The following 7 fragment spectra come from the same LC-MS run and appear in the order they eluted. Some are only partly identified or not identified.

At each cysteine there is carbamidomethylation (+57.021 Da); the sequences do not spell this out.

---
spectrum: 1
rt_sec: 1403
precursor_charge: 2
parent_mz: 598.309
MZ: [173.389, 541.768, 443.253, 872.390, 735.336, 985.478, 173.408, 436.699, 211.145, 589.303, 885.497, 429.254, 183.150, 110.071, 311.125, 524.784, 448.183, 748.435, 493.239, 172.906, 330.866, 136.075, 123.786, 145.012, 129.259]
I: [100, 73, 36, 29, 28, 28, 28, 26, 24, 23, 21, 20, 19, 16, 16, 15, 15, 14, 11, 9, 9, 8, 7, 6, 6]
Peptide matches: {"LPIHSSIHYE": "very strong, 99%"}
Molecular formula: C55H82N14O16
Interpreted peaks:
mz,ion
541.768,y9++
443.253,b8++
872.390,y7
735.336,y6
985.478,y8
436.699,y7++
211.145,b2
589.303,precursor-H2O++
885.497,b8
183.150,a2
110.071,H immonium
311.125,y2
524.784,b9++
448.183,y3
748.435,b7
493.239,y8++
136.075,Y immonium

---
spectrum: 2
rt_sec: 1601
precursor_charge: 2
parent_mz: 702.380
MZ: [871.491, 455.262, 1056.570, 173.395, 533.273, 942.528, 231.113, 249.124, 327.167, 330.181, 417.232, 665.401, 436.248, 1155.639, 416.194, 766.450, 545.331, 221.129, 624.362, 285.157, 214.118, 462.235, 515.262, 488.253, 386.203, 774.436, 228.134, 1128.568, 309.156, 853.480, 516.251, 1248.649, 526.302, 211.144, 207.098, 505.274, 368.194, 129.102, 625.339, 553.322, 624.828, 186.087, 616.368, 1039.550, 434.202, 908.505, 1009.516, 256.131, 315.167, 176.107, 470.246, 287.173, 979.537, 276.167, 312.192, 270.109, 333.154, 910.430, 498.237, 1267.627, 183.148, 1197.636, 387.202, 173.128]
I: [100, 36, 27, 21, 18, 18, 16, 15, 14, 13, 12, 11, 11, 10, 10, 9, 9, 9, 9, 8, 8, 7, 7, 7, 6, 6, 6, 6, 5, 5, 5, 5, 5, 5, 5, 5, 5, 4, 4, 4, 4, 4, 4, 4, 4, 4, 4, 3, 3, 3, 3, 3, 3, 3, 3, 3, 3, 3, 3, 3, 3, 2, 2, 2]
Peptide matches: {"FTVNAPASAKPITS": "very strong, 99%"}
Molecular formula: C63H102N16O20
Interpreted peaks:
mz,ion
871.491,y9
455.262,internal-PASAK
1056.570,y11
533.273,b5
942.528,y10
231.113,b2-H2O
249.124,b2
327.167,internal-APAS
330.181,b3-H2O
417.232,y4
436.248,y9++
1155.639,y12
545.331,y5
221.129,a2
285.157,internal-VNA
214.118,internal-VN
462.235,b4
515.262,b5-H2O
386.203,internal-TVNA
774.436,y8
853.480,y9-H2O
516.251,b5-NH3
211.144,internal-PI
207.098,y2
505.274,a5
186.087,internal-NA
616.368,y6
1039.550,y11-NH3
256.131,internal-PAS
315.167,internal-TVN
287.173,internal-SAK
312.192,internal-PIT
183.148,internal-PI-CO

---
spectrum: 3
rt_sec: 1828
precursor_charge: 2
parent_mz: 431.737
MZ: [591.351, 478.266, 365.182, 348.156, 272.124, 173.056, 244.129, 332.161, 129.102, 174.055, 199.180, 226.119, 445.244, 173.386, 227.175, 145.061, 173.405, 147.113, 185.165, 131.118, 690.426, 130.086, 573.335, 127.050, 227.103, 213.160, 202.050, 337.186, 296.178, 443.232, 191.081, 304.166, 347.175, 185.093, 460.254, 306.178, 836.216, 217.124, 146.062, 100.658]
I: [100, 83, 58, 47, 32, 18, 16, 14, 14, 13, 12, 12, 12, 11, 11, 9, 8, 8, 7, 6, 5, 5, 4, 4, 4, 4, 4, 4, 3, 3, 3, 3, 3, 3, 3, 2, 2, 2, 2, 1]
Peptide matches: {"DGVILW(+31.99)K": "strong, 90%"}
Molecular formula: C40H63N9O12
Interpreted peaks:
mz,ion
591.351,y4
478.266,y3
365.182,y2
348.156,y2-NH3
272.124,b3
173.056,b2
244.129,a3
332.161,internal-LW(+31.99)
129.102,y1-H2O
199.180,internal-IL-CO
445.244,internal-ILW(+31.99)
227.175,internal-IL
145.061,a2
147.113,y1
185.165,internal-VI-CO
130.086,y1-NH3
573.335,y4-H2O
213.160,internal-VI
296.178,y4++
304.166,internal-LW(+31.99)-CO
460.254,y3-H2O

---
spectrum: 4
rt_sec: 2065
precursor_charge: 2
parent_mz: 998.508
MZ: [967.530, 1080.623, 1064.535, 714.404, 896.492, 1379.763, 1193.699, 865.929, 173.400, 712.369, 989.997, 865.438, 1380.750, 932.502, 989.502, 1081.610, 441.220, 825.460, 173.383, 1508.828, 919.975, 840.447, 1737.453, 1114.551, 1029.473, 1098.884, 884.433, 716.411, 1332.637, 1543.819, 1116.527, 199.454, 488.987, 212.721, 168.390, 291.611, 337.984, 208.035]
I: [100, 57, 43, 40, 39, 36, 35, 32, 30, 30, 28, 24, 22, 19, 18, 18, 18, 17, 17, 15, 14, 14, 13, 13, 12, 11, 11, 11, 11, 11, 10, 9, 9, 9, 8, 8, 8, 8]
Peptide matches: {"ASASGNQ(+0.98)GELIAAITAVHER": "strong, 85%", "ASASGN(+0.98)QGELIAAITAVHER": "very weak, 10%"}
Molecular formula: C83H138N26O31
Interpreted peaks (best match):
mz,ion
967.530,y9
1080.623,y10
896.492,y8
1379.763,y13
1193.699,y11
712.369,y6
989.997,precursor-NH3++
989.502,precursor-H2O++
441.220,y3
825.460,y7
1508.828,y14
840.447,y16++
1029.473,b11

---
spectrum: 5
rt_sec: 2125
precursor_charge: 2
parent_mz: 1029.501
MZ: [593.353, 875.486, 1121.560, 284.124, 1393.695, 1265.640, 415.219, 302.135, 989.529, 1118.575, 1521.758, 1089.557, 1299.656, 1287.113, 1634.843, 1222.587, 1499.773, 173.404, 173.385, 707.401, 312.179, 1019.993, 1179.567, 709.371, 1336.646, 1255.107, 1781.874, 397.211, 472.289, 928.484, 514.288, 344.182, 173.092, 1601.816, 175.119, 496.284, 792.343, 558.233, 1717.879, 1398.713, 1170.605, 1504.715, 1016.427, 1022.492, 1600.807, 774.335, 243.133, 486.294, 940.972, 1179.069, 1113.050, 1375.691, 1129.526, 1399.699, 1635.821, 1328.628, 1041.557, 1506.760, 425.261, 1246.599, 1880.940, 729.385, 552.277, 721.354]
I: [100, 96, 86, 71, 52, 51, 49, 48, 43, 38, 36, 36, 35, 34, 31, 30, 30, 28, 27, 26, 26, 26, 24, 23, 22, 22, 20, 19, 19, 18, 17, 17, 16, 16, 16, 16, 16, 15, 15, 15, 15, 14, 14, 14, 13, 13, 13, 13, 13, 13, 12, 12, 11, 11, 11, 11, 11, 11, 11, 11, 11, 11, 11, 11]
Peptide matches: {"GFDHTTVEEIAQAADISPR picked at isotope +1": "very strong, 99%"}
Molecular formula: C88H137N25O32
Interpreted peaks:
mz,ion
1299.656,y12
1499.773,y14
1019.993,precursor-H2O++
472.289,y4
928.484,y9
1601.816,y15 isotope
175.119,y1
558.233,b5
1398.713,y13
1170.605,y11
1016.427,b9
1600.807,y15
1129.526,b10
1328.628,b12
1041.557,y10
729.385,y7

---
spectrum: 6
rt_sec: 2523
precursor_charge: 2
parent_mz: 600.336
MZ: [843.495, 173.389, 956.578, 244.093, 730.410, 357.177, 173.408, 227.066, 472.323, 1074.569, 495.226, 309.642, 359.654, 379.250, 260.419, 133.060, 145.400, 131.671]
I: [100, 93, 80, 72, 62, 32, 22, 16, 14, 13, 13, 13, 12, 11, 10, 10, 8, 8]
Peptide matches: {"DQLLEQ(+0.98)LLAR": "strong, 90%"}
Molecular formula: C52H90N14O18
Interpreted peaks:
mz,ion
843.495,y7
956.578,y8
244.093,b2
730.410,y6
357.177,b3
227.066,b2-NH3
472.323,y4

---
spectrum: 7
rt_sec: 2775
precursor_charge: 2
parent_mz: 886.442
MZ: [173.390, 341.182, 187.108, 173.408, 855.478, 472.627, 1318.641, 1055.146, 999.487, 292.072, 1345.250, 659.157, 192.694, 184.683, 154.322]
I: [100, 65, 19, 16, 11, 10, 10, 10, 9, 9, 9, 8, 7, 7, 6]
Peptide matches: {"DLQTDPESIVGYLPGPA": "weak, 60%"}
Interpreted peaks:
mz,ion
341.182,y4
187.108,y2
1318.641,b12

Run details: Source species: Ferrimicrobium acidiphilum DSM 19497. Sample details: run type: fraction series; strain: DSM 19497; material: cells; fraction: basic reverse phase fraction 09. Digestion was done with trypsin. The measurements used Orbitrap Fusion as the mass spectrometer and HCD for fragmentation.